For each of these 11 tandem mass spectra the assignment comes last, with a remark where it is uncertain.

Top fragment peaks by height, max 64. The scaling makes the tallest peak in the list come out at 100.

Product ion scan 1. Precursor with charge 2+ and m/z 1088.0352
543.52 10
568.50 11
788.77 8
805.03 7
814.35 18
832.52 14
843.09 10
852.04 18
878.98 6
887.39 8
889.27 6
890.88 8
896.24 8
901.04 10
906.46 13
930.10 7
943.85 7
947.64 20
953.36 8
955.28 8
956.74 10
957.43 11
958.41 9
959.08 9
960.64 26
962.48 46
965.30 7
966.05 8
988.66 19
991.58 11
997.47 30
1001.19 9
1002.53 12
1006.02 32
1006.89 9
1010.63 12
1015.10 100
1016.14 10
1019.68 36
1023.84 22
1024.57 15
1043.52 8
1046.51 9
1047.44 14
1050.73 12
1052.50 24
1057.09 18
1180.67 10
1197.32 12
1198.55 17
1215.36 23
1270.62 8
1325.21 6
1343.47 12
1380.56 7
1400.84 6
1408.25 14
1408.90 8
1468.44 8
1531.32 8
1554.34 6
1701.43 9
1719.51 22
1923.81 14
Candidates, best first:
  HNSYTC[Propionamide]EATHKTSTSPIVK | likely, 70%
Precursor neutral mass: 2174.056 Da
Assigned peaks: 814.35 y8-H2O | 832.52 y8 | 889.27 b7-NH3 | 906.46 b7 | 959.08 b8-H2O | 960.64 y9 | 962.48 y17++ | 965.30 b17++ | 1006.02 b18-H2O++ | 1010.63 y18-H2O++ | 1015.10 b18++ | 1019.68 y18++ | 1197.32 b10-H2O | 1198.55 y11 | 1215.36 b10 | 1343.47 b11 | 1380.56 y13-H2O | 1531.32 b13 | 1719.51 b15 | 1923.81 y17

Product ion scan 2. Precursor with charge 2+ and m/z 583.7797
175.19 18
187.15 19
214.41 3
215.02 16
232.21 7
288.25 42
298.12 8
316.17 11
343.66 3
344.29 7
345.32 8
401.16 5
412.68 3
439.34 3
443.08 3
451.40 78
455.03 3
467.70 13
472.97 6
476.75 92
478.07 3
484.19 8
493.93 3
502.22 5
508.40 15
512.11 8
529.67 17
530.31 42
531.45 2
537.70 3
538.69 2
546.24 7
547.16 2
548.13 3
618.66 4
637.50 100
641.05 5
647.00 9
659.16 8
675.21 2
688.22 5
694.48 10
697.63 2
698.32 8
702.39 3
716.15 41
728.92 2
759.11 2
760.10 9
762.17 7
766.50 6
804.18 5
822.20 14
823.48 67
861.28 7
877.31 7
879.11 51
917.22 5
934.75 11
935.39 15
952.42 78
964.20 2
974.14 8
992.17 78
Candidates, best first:
  DVEE[Carbamidomethyl]WYIR | likely, 70%
  DVE[Carbamidomethyl]EWYIR | unlikely, 5%
The doubt is over which residue is modified.
Precursor neutral mass: 1165.545 Da
Assigned peaks (top candidate): 175.19 y1 | 187.15 a2 | 215.02 b2 | 288.25 y2 | 316.17 a3 | 344.29 b3 | 451.40 y3 | 476.75 y6++ | 502.22 a4 | 512.11 b4-H2O | 530.31 b4 | 531.45 b4 iso1 | 637.50 y4 | 698.32 b5-H2O | 716.15 b5 | 823.48 y5 | 861.28 b6-H2O | 935.39 y6-NH3 | 952.42 y6

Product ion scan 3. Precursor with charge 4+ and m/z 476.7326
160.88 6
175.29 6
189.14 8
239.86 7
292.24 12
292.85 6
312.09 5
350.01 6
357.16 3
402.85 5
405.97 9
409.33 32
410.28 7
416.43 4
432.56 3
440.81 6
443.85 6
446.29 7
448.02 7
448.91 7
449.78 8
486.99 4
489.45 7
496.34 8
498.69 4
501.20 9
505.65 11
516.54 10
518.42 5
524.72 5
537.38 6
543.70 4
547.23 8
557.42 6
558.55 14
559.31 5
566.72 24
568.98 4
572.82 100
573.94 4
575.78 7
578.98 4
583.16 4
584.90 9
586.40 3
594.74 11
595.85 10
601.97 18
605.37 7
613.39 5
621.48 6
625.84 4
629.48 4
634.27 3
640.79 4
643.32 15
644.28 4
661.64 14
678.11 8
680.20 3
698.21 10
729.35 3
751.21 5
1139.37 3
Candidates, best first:
  TSSDTAKVTN[Deamidated]SLDSSPHR | probable, 90%
Monoisotopic mass: 1902.8919 Da
Mass error: +4.9 ppm
Share of listed intensity explained: 46%
Taxon: Mus musculus
Precursor neutral mass: 1902.901 Da
Residues whose order the peaks leave open: S3-D4, T5-T9, S11-D13
Assigned peaks: 175.29 y1 | 189.14 b2 | 292.24 y5++ | 312.09 y2 | 409.33 y3 | 410.28 y3 iso1 | 446.29 b9++ | 449.78 y8++ | 496.34 y4 | 505.65 y14+++ | 572.82 y16+++ | 594.74 b12-H2O++ | 601.97 y17+++ | 661.64 b13++ | 698.21 y6 or y13-H2O++

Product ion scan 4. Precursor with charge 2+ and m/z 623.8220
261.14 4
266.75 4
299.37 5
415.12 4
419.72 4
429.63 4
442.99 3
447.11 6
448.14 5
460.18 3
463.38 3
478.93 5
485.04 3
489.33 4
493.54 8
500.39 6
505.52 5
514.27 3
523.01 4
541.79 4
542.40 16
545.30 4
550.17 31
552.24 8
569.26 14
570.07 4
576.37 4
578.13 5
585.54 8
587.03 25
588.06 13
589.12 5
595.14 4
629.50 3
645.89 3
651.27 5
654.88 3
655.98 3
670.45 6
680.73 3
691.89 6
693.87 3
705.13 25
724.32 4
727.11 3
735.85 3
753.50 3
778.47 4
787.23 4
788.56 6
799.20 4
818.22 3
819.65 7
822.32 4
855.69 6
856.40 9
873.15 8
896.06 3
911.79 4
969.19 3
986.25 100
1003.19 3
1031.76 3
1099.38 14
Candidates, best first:
  [Carbamidomethyl]-NYLEQPAILE | likely, 70%
Precursor neutral mass: 1245.629 Da
Assigned peaks: 261.14 y2 | 542.40 y5 | 705.13 b5 | 799.20 y7 | 856.40 b7-NH3 | 873.15 b7 | 986.25 b8 | 1099.38 b9

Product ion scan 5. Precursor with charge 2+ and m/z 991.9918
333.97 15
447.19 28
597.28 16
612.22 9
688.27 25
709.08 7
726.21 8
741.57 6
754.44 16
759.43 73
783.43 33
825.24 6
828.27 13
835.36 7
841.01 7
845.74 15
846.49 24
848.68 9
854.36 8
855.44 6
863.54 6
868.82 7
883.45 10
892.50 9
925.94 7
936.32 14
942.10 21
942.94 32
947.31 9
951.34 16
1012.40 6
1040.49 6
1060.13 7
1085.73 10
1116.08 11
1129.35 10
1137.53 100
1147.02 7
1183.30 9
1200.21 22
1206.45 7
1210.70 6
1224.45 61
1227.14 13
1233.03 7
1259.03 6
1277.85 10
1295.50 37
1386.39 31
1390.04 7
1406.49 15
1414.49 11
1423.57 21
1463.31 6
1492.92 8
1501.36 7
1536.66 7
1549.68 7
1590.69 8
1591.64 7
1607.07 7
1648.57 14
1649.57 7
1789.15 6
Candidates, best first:
  [Carbamidomethyl]-LYILQASPADAGEYVC[Carbamidomethyl]R | likely, 75%
Precursor neutral mass: 1981.969 Da
Assigned peaks: 333.97 b2 | 447.19 b3 | 597.28 y4 | 688.27 b5 | 709.08 y5-NH3 | 726.21 y5 | 741.57 b6-H2O | 759.43 b6 | 783.43 y6 | 825.24 y15++ | 828.27 b7-H2O | 846.49 b7 | 854.36 y7 | 951.34 y8-H2O | 1040.49 y9 | 1129.35 b10 | 1137.53 y10 | 1206.45 y11-H2O | 1224.45 y11 | 1295.50 y12 | 1386.39 b13 | 1406.49 y13-NH3 | 1423.57 y13 | 1536.66 y14 | 1549.68 b14 | 1648.57 b15 | 1649.57 b15 iso1

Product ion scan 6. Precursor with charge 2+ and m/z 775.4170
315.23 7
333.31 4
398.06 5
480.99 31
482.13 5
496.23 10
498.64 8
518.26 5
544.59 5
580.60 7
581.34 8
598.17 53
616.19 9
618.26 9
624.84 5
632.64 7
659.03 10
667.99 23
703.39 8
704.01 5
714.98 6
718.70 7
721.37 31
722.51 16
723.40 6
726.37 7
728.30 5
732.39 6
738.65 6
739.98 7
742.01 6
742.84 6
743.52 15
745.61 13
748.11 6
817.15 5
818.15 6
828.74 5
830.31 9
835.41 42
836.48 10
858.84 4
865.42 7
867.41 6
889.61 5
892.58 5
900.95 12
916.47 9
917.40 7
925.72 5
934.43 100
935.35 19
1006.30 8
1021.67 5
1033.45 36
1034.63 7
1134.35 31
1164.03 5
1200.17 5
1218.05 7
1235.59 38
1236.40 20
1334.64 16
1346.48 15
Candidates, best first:
  [Carbamidomethyl]-SAVTTVVNPKYEGK | possible, 60%
Precursor neutral mass: 1548.819 Da
Assigned peaks: 398.06 b4-H2O | 496.23 y4 | 598.17 b6-H2O | 616.19 b6 | 618.26 y11++ | 659.03 y12-H2O++ | 667.99 y12++ | 703.39 y13++ or y6-H2O | 721.37 y6 | 722.51 y6 iso1 | 835.41 y7 | 836.48 y7 iso1 | 916.47 y8-H2O | 934.43 y8 | 935.35 y8 iso1 | 1033.45 y9 | 1034.63 y9 iso1 | 1134.35 y10 | 1235.59 y11 | 1236.40 y11 iso1 | 1334.64 y12 | 1346.48 b12

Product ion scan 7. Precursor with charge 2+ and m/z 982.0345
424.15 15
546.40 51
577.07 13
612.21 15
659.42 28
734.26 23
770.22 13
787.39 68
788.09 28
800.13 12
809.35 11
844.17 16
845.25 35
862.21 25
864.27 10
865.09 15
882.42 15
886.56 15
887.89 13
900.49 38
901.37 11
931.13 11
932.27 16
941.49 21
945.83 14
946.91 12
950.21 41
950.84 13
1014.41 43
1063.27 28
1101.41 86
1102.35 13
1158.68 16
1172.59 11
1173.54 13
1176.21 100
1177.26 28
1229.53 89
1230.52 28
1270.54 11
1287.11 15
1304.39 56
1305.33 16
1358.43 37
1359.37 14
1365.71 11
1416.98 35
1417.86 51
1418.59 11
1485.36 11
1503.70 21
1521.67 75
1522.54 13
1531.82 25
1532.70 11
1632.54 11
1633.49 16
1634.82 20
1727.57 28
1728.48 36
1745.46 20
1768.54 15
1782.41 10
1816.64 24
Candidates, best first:
  [Carbamidomethyl]-IGTIYEGASNIQLNTIAK | likely, 70%
Precursor neutral mass: 1962.054 Da
Assigned peaks: 424.15 b4-H2O | 546.40 y5 | 577.07 a5 | 659.42 y6 | 734.26 b6 | 770.22 y7-NH3 | 787.39 y7 | 844.17 b8-H2O | 862.21 b8 | 882.42 y8-H2O | 900.49 y8 | 901.37 y8 iso1 | 1014.41 y9 | 1063.27 b10 | 1101.41 y10 | 1102.35 y10 iso1 | 1172.59 y11 | 1176.21 b11 | 1177.26 b11 iso1 | 1229.53 y12 | 1230.52 y12 iso1 | 1304.39 b12 | 1305.33 b12 iso1 | 1358.43 y13 | 1359.37 y13 iso1 | 1503.70 y14-H2O or a14 | 1521.67 y14 | 1522.54 y14 iso1 | 1531.82 b14 | 1532.70 b14 iso1 | 1632.54 b15 | 1634.82 y15 | 1816.64 b17

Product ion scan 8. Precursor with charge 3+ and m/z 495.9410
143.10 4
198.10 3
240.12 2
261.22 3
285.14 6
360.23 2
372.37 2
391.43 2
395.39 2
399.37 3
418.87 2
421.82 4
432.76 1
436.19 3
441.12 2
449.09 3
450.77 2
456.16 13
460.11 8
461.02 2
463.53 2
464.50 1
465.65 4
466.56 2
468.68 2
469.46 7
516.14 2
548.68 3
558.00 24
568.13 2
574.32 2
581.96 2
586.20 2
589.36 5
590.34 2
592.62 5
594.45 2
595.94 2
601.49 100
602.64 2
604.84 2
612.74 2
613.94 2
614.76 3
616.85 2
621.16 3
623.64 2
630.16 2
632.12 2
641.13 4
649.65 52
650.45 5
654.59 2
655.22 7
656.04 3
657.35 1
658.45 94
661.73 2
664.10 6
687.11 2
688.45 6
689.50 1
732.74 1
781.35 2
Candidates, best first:
  [Carbamidomethyl]-INSPNSKVNTLNK | likely, 70%
Precursor neutral mass: 1484.801 Da
Assigned peaks: 261.22 y2 | 285.14 b2 | 558.00 y10++ | 589.36 y5 | 590.34 y5 iso1 | 601.49 y11++ | 649.65 y12-H2O++ | 658.45 y12++ | 688.45 y6 | 689.50 y6 iso1

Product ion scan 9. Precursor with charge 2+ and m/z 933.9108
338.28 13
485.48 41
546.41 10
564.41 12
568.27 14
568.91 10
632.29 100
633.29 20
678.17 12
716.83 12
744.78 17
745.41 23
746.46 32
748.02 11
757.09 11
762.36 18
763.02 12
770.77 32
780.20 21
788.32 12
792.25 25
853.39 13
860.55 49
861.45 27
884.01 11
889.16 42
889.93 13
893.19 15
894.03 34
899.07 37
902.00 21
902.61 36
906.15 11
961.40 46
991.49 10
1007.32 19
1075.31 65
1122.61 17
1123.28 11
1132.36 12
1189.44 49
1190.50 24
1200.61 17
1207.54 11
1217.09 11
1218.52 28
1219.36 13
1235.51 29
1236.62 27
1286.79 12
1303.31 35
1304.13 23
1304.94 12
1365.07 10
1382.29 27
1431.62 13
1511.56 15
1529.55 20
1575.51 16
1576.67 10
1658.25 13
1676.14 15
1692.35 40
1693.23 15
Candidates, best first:
  [Carbamidomethyl]-SFGSQNNNTDIM[Oxidation]FYR | likely, 70%
Precursor neutral mass: 1865.807 Da
Assigned peaks: 338.28 y2 | 485.48 y3 | 564.41 b5 | 632.29 y4 | 633.29 y4 iso1 | 678.17 b6 | 745.41 y5 | 788.32 y13++ | 792.25 b7 | 860.55 y6 | 861.45 y6 iso1 | 906.15 b8 | 961.40 y7 | 1007.32 b9 | 1075.31 y8 | 1189.44 y9 | 1190.50 y9 iso1 | 1218.52 b11-NH3 | 1219.36 b11-NH3 iso1 | 1235.51 b11 | 1236.62 b11 iso1 | 1303.31 y10 | 1304.13 y10 iso1 | 1431.62 y11 | 1511.56 b13-H2O | 1529.55 b13 | 1575.51 y13 | 1576.67 y13 iso1

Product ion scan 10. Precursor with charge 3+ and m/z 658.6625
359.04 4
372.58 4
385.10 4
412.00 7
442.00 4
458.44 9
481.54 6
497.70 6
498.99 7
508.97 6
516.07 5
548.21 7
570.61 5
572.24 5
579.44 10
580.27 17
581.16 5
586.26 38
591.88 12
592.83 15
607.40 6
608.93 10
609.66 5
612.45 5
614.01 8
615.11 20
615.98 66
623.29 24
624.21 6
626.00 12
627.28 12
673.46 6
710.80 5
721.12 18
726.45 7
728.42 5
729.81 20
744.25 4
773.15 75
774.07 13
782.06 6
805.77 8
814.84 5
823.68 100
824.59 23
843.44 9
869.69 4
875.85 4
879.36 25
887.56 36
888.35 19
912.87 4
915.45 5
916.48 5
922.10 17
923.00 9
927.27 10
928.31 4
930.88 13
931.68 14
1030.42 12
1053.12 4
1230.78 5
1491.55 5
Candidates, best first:
  ISQTSQVSIDAAH[Carbamidomethyl]GYSPR | likely, 65%
Precursor neutral mass: 1972.966 Da
Assigned peaks: 359.04 y3 | 458.44 y8++ | 572.24 y10++ | 579.44 y5 | 615.98 y11++ | 627.28 b6-H2O | 729.81 y13++ | 744.25 b7 | 773.15 y6 or y14++ | 823.68 y15++ | 887.56 y16++ | 915.45 y8 | 922.10 y17-H2O++ | 930.88 y17++ | 1030.42 y9

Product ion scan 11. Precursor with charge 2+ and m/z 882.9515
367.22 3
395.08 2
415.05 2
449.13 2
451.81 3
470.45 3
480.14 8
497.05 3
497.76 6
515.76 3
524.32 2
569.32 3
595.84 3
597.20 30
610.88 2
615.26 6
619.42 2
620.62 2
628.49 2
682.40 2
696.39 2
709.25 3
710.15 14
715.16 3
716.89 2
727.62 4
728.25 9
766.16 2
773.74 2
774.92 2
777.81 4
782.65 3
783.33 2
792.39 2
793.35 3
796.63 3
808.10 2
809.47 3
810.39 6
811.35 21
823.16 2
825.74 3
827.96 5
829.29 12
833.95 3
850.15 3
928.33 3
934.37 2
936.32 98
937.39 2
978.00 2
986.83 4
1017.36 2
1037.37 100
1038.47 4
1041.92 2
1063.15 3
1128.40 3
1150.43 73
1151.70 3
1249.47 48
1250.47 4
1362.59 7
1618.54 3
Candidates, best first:
  EAN[Deamidated]SIVITPGYGLC[Carbamidomethyl]AAK | probable, 90%
Monoisotopic mass: 1763.8764 Da
Mass error: +6.8 ppm
Share of listed intensity explained: 76%
Taxon: Mus musculus
Precursor neutral mass: 1763.888 Da
Residues whose order the peaks leave open: E1-S4, P9-L13, C14-K17
Assigned peaks: 449.13 y4 | 597.20 b6-H2O | 615.26 b6 | 710.15 b7-H2O | 728.25 b7 | 811.35 b8-H2O | 829.29 b8 | 936.32 y9 | 937.39 y9 iso1 | 1037.37 y10 | 1038.47 y10 iso1 | 1128.40 b11-H2O | 1150.43 y11 | 1249.47 y12 | 1250.47 y12 iso1 | 1362.59 y13

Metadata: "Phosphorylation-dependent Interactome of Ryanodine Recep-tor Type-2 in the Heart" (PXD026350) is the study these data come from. The sample derives from Mus musculus. Protein cleavage by trypsin. MS/MS on LTQ Orbitrap Discovery, fragmentation by CID. Fragment m/z values are accurate only to about 0.5.